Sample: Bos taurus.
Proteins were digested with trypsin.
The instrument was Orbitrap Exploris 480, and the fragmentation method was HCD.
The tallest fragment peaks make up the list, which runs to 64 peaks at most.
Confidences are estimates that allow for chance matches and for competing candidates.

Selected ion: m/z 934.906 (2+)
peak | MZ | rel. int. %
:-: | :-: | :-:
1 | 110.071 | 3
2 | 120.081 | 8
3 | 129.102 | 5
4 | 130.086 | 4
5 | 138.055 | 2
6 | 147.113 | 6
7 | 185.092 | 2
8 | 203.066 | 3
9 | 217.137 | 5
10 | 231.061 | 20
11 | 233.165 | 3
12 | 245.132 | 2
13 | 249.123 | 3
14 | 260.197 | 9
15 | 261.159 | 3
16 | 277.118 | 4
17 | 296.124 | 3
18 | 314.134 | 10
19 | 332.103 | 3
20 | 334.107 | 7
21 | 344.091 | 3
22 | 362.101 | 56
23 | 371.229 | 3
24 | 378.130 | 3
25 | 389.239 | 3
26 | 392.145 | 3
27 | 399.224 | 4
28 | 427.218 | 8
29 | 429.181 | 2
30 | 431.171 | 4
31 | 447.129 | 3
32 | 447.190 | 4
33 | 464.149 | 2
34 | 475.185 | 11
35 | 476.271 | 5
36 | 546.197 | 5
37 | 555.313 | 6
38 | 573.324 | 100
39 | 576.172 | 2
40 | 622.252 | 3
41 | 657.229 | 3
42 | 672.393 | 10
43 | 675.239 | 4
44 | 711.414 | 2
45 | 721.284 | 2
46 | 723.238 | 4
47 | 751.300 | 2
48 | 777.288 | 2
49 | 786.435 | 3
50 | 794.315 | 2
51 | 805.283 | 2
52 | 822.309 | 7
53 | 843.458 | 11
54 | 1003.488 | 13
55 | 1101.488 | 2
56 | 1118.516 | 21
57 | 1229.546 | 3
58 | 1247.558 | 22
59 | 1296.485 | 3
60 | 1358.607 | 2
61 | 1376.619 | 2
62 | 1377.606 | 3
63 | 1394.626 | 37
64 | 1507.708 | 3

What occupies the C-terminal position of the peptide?
Lysine, i.e. K.

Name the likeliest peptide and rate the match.
1. DDMIFEDC[Carbamidomethyl]GNVPSELK, 99%

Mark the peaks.
m/z 120.081: immonium F
m/z 129.102: y1-H2O
m/z 130.086: y1-NH3
m/z 147.113: y1
m/z 185.092: internal-PS
m/z 203.066: a2
m/z 217.137: internal-MI-CO
m/z 231.061: b2
m/z 233.165: internal-IF-CO
m/z 245.132: internal-MI
m/z 249.123: internal-FE-CO
m/z 260.197: y2
m/z 261.159: internal-IF
m/z 277.118: internal-FE
m/z 296.124: internal-PSE-H2O
m/z 314.134: internal-PSE
m/z 332.103: internal-C[Carbamidomethyl]GN
m/z 334.107: a3
m/z 344.091: b3-H2O
m/z 362.101: b3
m/z 371.229: y3-H2O
m/z 389.239: y3
m/z 392.145: internal-FED
m/z 427.218: internal-PSEL
m/z 431.171: internal-C[Carbamidomethyl]GNV
m/z 447.129: internal-DC[Carbamidomethyl]GN
m/z 447.190: a4
m/z 475.185: b4
m/z 476.271: y4
m/z 555.313: y5-H2O
m/z 573.324: y5
m/z 622.252: b5
m/z 672.393: y6
m/z 751.300: b6
m/z 786.435: y7
m/z 843.458: y8
m/z 1003.488: y9
m/z 1101.488: y10-NH3
m/z 1118.516: y10
m/z 1229.546: y11-H2O
m/z 1247.558: y11
m/z 1296.485: b11
m/z 1376.619: y12-H2O
m/z 1377.606: y12-NH3
m/z 1394.626: y12
m/z 1507.708: y13

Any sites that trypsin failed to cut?
It has none.

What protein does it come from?
Sodium/potassium-transporting ATPase subunit beta (ATP1B1, G3MWR4), residues 119 to 134.